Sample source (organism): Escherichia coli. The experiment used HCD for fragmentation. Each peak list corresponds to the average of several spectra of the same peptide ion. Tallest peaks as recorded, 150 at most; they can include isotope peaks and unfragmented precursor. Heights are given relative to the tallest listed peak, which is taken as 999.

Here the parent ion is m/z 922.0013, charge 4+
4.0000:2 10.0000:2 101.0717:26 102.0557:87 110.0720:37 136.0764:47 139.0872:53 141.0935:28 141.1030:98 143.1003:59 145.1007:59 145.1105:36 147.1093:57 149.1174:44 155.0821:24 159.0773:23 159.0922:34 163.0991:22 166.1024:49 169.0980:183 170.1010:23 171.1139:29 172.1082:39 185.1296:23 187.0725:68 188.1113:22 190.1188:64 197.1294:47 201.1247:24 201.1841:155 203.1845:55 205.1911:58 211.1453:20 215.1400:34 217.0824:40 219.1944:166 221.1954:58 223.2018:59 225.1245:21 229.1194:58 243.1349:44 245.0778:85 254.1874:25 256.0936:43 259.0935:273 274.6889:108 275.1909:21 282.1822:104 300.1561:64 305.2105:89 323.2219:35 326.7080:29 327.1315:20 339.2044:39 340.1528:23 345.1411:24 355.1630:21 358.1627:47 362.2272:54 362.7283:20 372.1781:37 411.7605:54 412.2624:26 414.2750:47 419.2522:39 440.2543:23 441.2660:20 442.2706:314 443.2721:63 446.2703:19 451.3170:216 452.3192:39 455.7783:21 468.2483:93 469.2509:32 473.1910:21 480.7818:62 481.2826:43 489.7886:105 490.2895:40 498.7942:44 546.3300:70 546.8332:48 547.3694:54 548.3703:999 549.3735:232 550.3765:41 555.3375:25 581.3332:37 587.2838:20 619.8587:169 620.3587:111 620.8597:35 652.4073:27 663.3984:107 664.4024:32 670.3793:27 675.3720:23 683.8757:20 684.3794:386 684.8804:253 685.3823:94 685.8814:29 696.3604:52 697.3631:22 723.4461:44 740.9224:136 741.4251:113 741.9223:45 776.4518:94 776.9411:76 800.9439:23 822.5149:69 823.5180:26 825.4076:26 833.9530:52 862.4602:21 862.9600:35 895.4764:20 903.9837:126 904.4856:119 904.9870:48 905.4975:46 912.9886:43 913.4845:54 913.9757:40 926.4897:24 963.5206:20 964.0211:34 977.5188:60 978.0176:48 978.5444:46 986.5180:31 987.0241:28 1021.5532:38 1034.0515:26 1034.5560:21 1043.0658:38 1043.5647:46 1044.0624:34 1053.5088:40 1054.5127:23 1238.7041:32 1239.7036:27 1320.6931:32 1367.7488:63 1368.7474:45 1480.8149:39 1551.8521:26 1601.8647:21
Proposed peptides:
- (itraq8)-HPLAVSSLEELAN(deam)GTFLPAIGEIDELDPK(itraq8) (99%)
Mods: an iTRAQ 8-plex tag on the N-terminus, deamidation on N13 and an iTRAQ 8-plex tag on K29 | Monoisotopic mass: 3683.9759 Da | Explained intensity: 76% | Backbone bonds with an ion: 18 of 28 | Taxon: Escherichia coli
Peak assignments: y1 at 451.3170 | y2 at 548.3703 | y2 2+ at 274.6889 | y3 at 663.3984 | y12 2+ at 800.9439 | b1 at 442.2706 | b3 at 652.4073 | b3 2+ at 326.7080 | b4 at 723.4461 | b4 2+ at 362.2272 | b5 at 822.5149 | b5 2+ at 411.7605 | b7 2+ at 498.7942 | b8 2+ at 555.3375 | b9 at 1238.7041 | b9 2+ at 619.8587 | b10 at 1367.7488 | b10 2+ at 684.3794 | b11 at 1480.8149 | b11 2+ at 740.9224 | b12 at 1551.8521 | b13 2+ at 833.9530 | b14 2+ at 862.4602 | b15 2+ at 912.9886 | b16 2+ at 986.5180 | b17 2+ at 1043.0658 | b6-H2O 2+ at 446.2703 | b7-H2O 2+ at 489.7886 | b8-H2O 2+ at 546.3300 | b10-H2O 2+ at 675.3720 | b15-H2O 2+ at 903.9837 | b16-H2O 2+ at 977.5188 | b17-H2O 2+ at 1034.0515 | a1 at 414.2750 | internal PA-CO at 141.1030 | internal GT at 159.0773 | internal PA at 169.0980 | internal AV at 171.1139 | internal LA at 185.1296 | internal AN(deam) at 187.0725 | internal SL at 201.1247 | internal PL at 211.1453 | internal LE-CO at 215.1400 | internal DE-CO at 217.0824 | internal LE-H2O at 225.1245 | internal ID at 229.1194 | internal LE at 243.1349 | internal DE at 245.0778 | internal EE at 259.0935 | internal PLA at 282.1822 | internal LAN(deam) at 300.1561 | internal PAIG at 339.2044 | internal EID-H2O at 340.1528 | internal AN(deam)GT at 345.1411 | internal EID at 358.1627 | internal LEE at 372.1781 | internal PAIGE at 468.2483 | internal DELD at 473.1910 | internal PAIGEI at 581.3332 | immonium E at 102.0557 | immonium H at 110.0720 | tag ion at 305.2105 | internal PA isotope at 170.1010 | y2 2+ isotope at 275.1909 | b4 2+ isotope at 362.7283 | b5 2+ isotope at 412.2624 | b1 isotope at 443.2721 | y1 isotope at 452.3192 | internal PAIGE isotope at 469.2509 | b7-H2O 2+ isotope at 490.2895 | b8-H2O 2+ isotope at 546.8332 | y2 isotope at 549.3735 | y2 2nd isotope at 550.3765 | b9 2+ isotope at 620.3587 | b9 2+ 2nd isotope at 620.8597 | y3 isotope at 664.4024 | b10 2+ isotope at 684.8804 | b10 2+ 2nd isotope at 685.3823 | b10 2+ 3rd isotope at 685.8814 | b11 2+ isotope at 741.4251 | b11 2+ 2nd isotope at 741.9223 | b5 isotope at 823.5180 | b14 2+ isotope at 862.9600 | b15-H2O 2+ isotope at 904.4856 | b15-H2O 2+ 2nd isotope at 904.9870 | b15-H2O 2+ 3rd isotope at 905.4975 | b15 2+ isotope at 913.4845 | b15 2+ 2nd isotope at 913.9757 | b16-H2O 2+ isotope at 978.0176 | b16 2+ isotope at 987.0241 | b17-H2O 2+ isotope at 1034.5560 | b17 2+ isotope at 1043.5647 | b17 2+ 2nd isotope at 1044.0624 | b9 isotope at 1239.7036 | b10 isotope at 1368.7474